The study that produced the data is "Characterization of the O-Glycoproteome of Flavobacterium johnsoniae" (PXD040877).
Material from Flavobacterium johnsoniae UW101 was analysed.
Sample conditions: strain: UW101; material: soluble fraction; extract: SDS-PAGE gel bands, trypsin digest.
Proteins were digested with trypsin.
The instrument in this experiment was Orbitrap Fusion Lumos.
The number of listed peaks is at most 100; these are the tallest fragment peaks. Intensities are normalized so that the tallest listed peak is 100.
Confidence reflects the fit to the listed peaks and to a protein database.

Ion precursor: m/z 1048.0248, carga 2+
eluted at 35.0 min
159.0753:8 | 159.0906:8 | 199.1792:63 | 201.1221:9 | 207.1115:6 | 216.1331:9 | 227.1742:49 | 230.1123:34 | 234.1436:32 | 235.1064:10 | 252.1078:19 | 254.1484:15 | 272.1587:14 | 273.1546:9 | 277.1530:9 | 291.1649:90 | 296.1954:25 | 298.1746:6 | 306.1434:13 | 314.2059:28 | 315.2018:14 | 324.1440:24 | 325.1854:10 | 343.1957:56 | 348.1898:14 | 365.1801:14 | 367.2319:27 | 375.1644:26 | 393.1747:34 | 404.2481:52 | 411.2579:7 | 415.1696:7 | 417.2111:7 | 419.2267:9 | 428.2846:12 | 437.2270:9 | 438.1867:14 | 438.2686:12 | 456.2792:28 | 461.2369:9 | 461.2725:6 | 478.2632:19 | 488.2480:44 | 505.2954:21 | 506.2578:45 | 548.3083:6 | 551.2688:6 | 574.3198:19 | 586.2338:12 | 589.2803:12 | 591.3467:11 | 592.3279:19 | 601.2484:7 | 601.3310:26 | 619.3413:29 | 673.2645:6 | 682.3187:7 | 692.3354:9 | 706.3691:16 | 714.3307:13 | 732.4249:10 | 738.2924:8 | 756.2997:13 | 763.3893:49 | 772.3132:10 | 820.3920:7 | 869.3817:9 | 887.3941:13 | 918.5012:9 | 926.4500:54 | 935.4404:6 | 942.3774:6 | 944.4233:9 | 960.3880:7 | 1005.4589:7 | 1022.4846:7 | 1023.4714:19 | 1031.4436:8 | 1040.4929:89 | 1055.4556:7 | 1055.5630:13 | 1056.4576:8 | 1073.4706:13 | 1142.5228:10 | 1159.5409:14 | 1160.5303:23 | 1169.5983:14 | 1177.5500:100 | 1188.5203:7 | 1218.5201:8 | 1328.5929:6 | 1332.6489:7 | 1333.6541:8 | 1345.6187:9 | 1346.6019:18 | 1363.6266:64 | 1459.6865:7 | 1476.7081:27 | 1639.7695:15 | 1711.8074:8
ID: ILSAAYLWHNYGNSTIGSK
Confidence in the match: 0.99
Formula: C96H143N25O28 | Monoisotopic mass: 2094.0534 Da | Intensity explained: 77% | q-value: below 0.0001 | Source protein: Peptidase family M16 domain protein (Fjoh_2253, A5FHP1) | Observed mass: 2094.035 Da
Peak assignments: y2 234.1436, y3 291.1649, y4 404.2481, y5 505.2954, y6 592.3279, y7 706.3691, y8 763.3893, y9 926.4500, y10 1040.4929, y11 1177.5500, y11^2+ 589.2803, y12 1363.6266, y12^2+ 682.3187, y13 1476.7081, y14 1639.7695, y14^2+ 820.3920, b2 227.1742, b3 314.2059, b5 456.2792, b6 619.3413, b7 732.4249, b8 918.5012, b9 1055.5630, b10 1169.5983, y2-H2O 216.1331, y3-H2O 273.1546, y6-H2O 574.3198, y10-H2O 1022.4846, y10-NH3 1023.4714, y11-H2O 1159.5409, y11-NH3 1160.5303, y12-H2O 1345.6187, y12-NH3 1346.6019, y13-NH3 1459.6865, b3-H2O 296.1954, b4-H2O 367.2319, b5-H2O 438.2686, b6-H2O 601.3310, a2 199.1792, a5 428.2846, a6 591.3467, internal SA 159.0753, internal LS 201.1221, internal AY-CO 207.1115, internal SAA 230.1123, internal AY 235.1064, internal HN 252.1078, internal LSA-H2O 254.1484, internal LSA 272.1587, internal YL 277.1530, internal AAY 306.1434, internal WH 324.1440, internal LSAA 343.1957, internal AYL 348.1898, internal SAAY 393.1747, internal HNY 415.1696, internal AAYL 419.2267, internal LWH 437.2270, internal WHN 438.1867, internal LWHN 551.2688, internal WHNY 601.2484, imm(W) 159.0906